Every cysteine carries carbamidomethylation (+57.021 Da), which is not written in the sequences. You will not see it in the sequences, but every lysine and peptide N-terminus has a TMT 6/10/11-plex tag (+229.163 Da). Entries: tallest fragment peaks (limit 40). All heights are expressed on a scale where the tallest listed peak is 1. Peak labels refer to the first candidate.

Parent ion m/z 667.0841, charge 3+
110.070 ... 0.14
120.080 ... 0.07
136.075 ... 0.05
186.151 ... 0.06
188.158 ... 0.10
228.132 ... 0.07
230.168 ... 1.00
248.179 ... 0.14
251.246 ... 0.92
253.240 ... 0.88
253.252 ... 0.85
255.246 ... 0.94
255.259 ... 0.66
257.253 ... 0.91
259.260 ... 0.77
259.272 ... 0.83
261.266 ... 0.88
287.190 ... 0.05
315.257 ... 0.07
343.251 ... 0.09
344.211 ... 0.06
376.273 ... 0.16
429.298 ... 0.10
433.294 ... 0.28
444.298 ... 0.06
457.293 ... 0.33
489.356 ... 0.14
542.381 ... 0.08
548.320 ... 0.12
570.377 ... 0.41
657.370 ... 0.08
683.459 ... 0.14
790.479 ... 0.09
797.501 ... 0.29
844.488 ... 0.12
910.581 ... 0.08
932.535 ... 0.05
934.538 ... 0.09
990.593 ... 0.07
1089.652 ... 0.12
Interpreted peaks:
230.168: tag ion
287.190: b1
344.211: b2
376.273: y1
429.298: a3
433.294: y2
457.293: b3
542.381: a4
548.320: y3
570.377: b4
683.459: b5
797.501: b6
910.581: b7
1089.652: y6
Proposed peptide: GGLIINIPSKN(deam)GK - very strong
Modifications: deamidation on N11
Calculated monoisotopic mass: 1998.2446 Da
From protein: ZP domain-containing protein (MGAL_10B052630, A0A8B6FDI6)
Location: 356-368
Observed mass: 1998.230 Da
Order taken from the database: P8-K10

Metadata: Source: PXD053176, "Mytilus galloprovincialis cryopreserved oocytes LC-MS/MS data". Taxonomy: Mytilus galloprovincialis. Conditions of this sample: material: oocytes; multiplexed conditions: seawater control, DMSO 1.5 M, ethylene glycol 1.5 M, each cryoprotectant with flash freezing or monitored slow freezing; fraction: 7. Cleavage enzyme: trypsin. Measured on LTQ Orbitrap Elite.